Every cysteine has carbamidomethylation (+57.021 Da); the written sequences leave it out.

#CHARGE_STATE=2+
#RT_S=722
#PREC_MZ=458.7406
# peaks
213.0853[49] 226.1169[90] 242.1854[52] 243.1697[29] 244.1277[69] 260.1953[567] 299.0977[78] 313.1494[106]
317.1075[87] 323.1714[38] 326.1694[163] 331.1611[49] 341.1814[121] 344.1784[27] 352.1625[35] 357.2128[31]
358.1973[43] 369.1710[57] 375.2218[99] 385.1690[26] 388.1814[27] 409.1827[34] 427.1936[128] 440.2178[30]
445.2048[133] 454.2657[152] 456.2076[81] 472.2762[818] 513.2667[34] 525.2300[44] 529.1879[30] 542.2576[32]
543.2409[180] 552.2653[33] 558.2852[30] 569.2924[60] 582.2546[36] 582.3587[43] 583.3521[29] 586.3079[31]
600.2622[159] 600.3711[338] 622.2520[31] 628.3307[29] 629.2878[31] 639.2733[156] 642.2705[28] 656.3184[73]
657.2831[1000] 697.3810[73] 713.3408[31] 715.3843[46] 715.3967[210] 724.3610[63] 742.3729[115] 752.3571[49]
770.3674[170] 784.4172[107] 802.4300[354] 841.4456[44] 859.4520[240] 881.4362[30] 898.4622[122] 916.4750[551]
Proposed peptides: {"GGSDKPDLK": "99%"}
Calculated monoisotopic mass: 915.4662 Da
Precursor mass error: +0.5 ppm
Share of listed intensity explained: 81%
Cleavages seen: 8 of 8
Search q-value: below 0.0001
Taxon: Caulobacter vibrioides
Observed mass: 915.467 Da
Residues whose order the peaks leave open: none
Peak labels:
m/z 213.0853: int. PD
m/z 242.1854: y(2)-18
m/z 243.1697: y(2)-17
m/z 244.1277: int. DK
m/z 260.1953: y(2)
m/z 299.0977: b(4)-18
m/z 313.1494: int. SDK-18
m/z 317.1075: b(4)
m/z 326.1694: int. PDL
m/z 331.1611: int. SDK
m/z 341.1814: int. DKP
m/z 357.2128: y(3)-18
m/z 375.2218: y(3)
m/z 388.1814: int. GSDK
m/z 427.1936: b(5)-18
m/z 445.2048: b(5)
m/z 454.2657: y(4)-18
m/z 456.2076: int. DKPD
m/z 472.2762: y(4)
m/z 525.2300: b(6)-17
m/z 542.2576: b(6)
m/z 582.3587: y(5)-18
m/z 600.3711: y(5)
m/z 629.2878: a(7)
m/z 639.2733: b(7)-18
m/z 657.2831: b(7)
m/z 697.3810: y(6)-18
m/z 715.3967: y(6)
m/z 742.3729: a(8)
m/z 752.3571: b(8)-18
m/z 770.3674: b(8)
m/z 784.4172: y(7)-18
m/z 802.4300: y(7)
m/z 841.4456: y(8)-18
m/z 859.4520: y(8)
m/z 916.4750: p

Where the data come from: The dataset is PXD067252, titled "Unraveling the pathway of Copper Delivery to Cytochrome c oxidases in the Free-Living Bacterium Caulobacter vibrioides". The sample analysed here came from Caulobacter vibrioides NA1000. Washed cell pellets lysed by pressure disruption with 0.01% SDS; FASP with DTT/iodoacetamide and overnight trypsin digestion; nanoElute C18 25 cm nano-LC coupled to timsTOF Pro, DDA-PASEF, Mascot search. Recorded for this sample: strain: NA1000; material: whole cells. Protease used: trypsin. Recorded on timsTOF Pro.